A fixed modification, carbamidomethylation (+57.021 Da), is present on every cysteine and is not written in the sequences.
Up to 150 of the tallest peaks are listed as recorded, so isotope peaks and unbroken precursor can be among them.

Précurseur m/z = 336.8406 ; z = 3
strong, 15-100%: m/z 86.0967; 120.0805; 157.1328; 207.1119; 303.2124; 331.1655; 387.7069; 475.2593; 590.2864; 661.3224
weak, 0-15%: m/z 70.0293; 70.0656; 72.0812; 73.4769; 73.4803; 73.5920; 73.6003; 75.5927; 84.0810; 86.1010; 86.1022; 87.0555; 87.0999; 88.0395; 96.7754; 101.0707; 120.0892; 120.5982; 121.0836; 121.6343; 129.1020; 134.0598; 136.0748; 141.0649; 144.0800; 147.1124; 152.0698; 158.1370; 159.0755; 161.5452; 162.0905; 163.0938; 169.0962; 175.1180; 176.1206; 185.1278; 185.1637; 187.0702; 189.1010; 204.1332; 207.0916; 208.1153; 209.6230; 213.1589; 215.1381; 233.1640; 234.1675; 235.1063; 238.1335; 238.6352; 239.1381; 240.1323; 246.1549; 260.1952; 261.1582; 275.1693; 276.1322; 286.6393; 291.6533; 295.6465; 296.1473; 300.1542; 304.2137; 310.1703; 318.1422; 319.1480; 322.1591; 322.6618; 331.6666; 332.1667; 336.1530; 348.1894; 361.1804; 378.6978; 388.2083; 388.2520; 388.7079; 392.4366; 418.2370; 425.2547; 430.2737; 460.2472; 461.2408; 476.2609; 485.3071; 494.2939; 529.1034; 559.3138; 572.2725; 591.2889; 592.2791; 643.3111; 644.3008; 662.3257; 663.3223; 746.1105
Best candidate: SFIADGN(+0.98)KR (confident, 99%)
Formula: C43H69N13O15; Monoisotopic mass: 1007.5036 Da; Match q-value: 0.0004; Order not shown by the fragments: none
Fragment matches:
m/z 207.1119: a2
m/z 86.0967: imm(L/I)
m/z 303.2124: y2
m/z 661.3224: y6
m/z 120.0805: imm(F)
m/z 590.2864: y5
m/z 331.1655: y6^2
m/z 157.1328: int IA-CO
m/z 475.2593: y4
m/z 387.7069: y7^2
m/z 185.1278: int IA
m/z 233.1640: int FI-CO
m/z 295.6465: y5^2
m/z 235.1063: b2
m/z 238.1335: y4^2
m/z 208.1153: a2 isotope
m/z 662.3257: y6 isotope
m/z 591.2889: y5 isotope
m/z 175.1180: y1
m/z 331.6666: y6^2 isotope
m/z 304.2137: y2 isotope
m/z 388.2083: y7^2 isotope
m/z 322.1591: y6-H2O^2
m/z 187.0702: int AD
m/z 261.1582: int FI
m/z 296.1473: y5^2 isotope
m/z 418.2370: y3
m/z 121.0836: imm(F) isotope
m/z 159.0755: int AD-CO
m/z 209.6230: y3^2
m/z 238.6352: y4^2 isotope
m/z 476.2609: y4 isotope
m/z 300.1542: int IAD
m/z 286.6393: y5-H2O^2
m/z 322.6618: y6-H2O^2 isotope
m/z 461.2408: y8^2
m/z 84.0810: imm(K-NH3)
m/z 348.1894: b3
m/z 572.2725: y5-H2O
m/z 644.3008: y6-NH3
m/z 643.3111: y6-H2O
m/z 332.1667: y6^2 2nd isotope
m/z 234.1675: int FI-CO isotope
m/z 88.0395: imm(D)
m/z 176.1206: y1 isotope
m/z 378.6978: y7-H2O^2
m/z 388.7079: y7^2 2nd isotope
m/z 239.1381: y4^2 2nd isotope
m/z 158.1370: int IA-CO isotope

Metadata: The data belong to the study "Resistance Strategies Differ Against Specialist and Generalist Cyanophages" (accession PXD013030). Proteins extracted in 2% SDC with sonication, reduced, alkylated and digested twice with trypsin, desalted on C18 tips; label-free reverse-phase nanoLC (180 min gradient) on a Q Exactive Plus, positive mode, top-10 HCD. Conditions of this sample: organism: Synechococcus; treatment: cyanophage infection. Protein digestion was performed with trypsin. The spectra were recorded with HCD fragmentation.